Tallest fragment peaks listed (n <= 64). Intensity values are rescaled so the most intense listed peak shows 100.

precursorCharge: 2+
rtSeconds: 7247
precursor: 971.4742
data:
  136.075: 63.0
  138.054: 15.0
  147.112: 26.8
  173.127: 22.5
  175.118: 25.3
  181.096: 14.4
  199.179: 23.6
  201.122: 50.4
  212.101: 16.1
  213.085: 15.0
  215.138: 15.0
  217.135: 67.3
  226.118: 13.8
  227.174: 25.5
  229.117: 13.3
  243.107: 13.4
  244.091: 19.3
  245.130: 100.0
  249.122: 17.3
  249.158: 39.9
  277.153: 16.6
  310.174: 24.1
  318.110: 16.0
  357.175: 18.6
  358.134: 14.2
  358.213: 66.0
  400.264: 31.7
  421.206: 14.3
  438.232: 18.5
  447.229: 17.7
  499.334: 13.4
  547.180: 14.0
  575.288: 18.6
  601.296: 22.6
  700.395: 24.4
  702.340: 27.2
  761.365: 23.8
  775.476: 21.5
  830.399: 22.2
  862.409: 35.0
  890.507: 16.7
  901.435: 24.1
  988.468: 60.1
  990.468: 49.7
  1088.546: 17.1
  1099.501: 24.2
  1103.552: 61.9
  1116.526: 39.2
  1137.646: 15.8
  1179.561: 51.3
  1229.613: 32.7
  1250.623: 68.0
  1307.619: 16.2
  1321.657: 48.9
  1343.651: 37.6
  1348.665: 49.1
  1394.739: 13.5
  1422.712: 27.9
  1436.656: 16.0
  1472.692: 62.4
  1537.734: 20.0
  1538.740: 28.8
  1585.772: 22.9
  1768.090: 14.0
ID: YLQDTAFLQTWQTNGR (99%)
Molecular formula: C87H128N24O27
Explained intensity: 30%
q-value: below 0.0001
From protein: Desmocollin 2 like (DSC2, A0A671Y5D2)
Location: 813-828
Species: Sparus aurata
Neutral mass: 1940.934 Da
Order not fixed by the main ion series: Y1-L2, T13-G15
Ions assigned:
136.075: immonium Y
175.118: y1
249.158: a2
277.153: b2
357.175: int. LQD
447.229: y4
575.288: y5
761.365: y6
862.409: y7
990.468: y8
1103.552: y9
1250.623: y10
1321.657: y11
1422.712: y12
1537.734: y13
1538.740: y13 isotope

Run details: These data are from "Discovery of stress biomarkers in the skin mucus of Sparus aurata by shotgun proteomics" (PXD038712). Sample source (organism): Sparus aurata. Sample details: material: skin mucus; treatment: hypoxia. Cleaved with trypsin. The instrument was Q Exactive.